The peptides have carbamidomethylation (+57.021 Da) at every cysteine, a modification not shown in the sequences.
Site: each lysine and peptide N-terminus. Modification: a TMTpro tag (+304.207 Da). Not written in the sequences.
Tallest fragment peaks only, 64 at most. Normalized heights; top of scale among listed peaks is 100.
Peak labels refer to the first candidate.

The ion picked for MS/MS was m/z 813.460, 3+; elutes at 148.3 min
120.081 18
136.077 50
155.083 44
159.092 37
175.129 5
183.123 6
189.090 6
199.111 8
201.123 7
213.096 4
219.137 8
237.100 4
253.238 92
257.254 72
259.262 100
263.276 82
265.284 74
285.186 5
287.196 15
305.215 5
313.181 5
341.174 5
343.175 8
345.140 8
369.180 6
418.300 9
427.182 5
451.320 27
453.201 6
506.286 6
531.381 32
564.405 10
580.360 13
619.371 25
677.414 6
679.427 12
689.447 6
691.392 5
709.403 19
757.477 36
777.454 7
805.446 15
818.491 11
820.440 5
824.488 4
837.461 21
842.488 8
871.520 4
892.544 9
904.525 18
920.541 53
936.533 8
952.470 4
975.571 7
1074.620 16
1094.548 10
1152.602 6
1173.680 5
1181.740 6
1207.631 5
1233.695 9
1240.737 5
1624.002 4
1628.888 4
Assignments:
451.320	y1
580.360	y2
709.403	y3
837.461	y4
936.533	y5
1152.602	y7
418.300	b1
531.381	b2
757.477	b4
920.541	b5
1074.620	b7
1173.680	b8
691.392	y3-H2O
820.440	y4-NH3
892.544	a5
136.077	imm(Y)
305.215	intact tag
Proposed peptide: LLPEYPGVLSEVQEEK
Match probability: 99%
Chemical formula: C99[13C]14H182N20[15N]4O34
Calculated monoisotopic mass: 2437.3601 Da
Intensity explained: 28%
Bonds covered: 12 of 15
Source protein: Dihydrofolate reductase (DHFR, Q2MH30)
Position in protein: 159-174
Taxon: Cricetulus griseus
Probably co-isolated: SNIWVAGDAACFYDIK (3+, m/z 813.43): b2 506.286, y2 564.405, b3 619.371, y3 679.427, b4 805.446, y4 842.488, b5 904.525

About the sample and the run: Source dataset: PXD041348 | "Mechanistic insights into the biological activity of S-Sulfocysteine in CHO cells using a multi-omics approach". The origin of the sample is Cricetulus griseus. Conditions of this sample: run type: fraction series; strain: CHO-K1 GS; material: cells; extract: tryptic peptides, high pH reversed-phase fraction; fraction: fraction 3. Proteolysis was carried out with trypsin. The instrument was timsTOF Pro.